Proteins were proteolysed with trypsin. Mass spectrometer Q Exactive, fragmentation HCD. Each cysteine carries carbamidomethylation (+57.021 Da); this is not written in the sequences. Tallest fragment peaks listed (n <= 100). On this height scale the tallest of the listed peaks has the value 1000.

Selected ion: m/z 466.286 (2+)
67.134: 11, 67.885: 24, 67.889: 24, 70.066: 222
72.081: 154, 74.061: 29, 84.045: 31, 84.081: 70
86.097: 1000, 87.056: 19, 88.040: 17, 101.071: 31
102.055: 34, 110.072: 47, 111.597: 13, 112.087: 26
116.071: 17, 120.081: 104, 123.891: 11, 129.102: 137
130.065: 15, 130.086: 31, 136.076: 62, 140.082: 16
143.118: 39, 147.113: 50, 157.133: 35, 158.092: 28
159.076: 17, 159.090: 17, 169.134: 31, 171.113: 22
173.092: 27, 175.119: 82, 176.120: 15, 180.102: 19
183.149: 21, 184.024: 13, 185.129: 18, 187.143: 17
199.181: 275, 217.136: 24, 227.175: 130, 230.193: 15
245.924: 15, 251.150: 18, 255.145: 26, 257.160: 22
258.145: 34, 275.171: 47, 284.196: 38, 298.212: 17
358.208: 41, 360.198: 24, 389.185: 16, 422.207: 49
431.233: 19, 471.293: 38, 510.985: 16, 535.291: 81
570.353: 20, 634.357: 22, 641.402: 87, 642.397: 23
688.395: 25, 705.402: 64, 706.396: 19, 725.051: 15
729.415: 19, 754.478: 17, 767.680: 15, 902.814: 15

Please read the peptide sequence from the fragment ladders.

The 2+ precursor ion, m/z 466.286, has neutral mass 930.557 Da.

y series, C-terminal residue first, counted from water plus a proton (19.018):
y1 147.113: +128.095 = K
y2 275.171: +128.058 = Q
y3 422.207: +147.036 = M(+15.99)
y4 535.291: +113.084 = L/I
y5 634.357: +99.066 = V
y6 705.402: +71.045 = A
Delta mass, final y ion to intact peptide (MH+): 226.16 = perhaps L/I + L/I

Take a proton (1.007) as the start and read the b series from the N-terminus:
b2 227.175: +226.168 = perhaps L/I + L/I
b3 298.212: +71.037 = A

Putting the steps together: [226.168]AVLM(+15.99)QK. This is not a full sequence. Read L as L or I.

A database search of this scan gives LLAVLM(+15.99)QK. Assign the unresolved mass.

LL weighs 226.168, for the gap of 226.168.
Calculated mass 930.557 Da; observed 930.557 Da.

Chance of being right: 0.99
Explained peaks: [(147.113, "y1"), (275.171, "y2"), (422.207, "y3"), (535.291, "y4"), (634.357, "y5"), (705.402, "y6"), (227.175, "b2"), (298.212, "b3"), (129.102, "y1-H2O"), (130.086, "y1-NH3"), (257.160, "y2-H2O"), (258.145, "y2-NH3"), (358.208, "y3-CH4SO"), (471.293, "y4-CH4SO"), (641.402, "y6-CH4SO"), (754.478, "y7-CH4SO"), (199.181, "a2"), (143.118, "internal AV-CO"), (157.133, "internal LA-CO"), (171.113, "internal AV"), (185.129, "internal LA"), (284.196, "internal LAV"), (389.185, "internal LM(+15.99)Q"), (431.233, "internal AVLM(+15.99)"), (72.081, "immonium V"), (84.045, "immonium Q-NH3"), (84.081, "immonium K-NH3"), (86.097, "immonium L/I"), (101.071, "immonium Q")]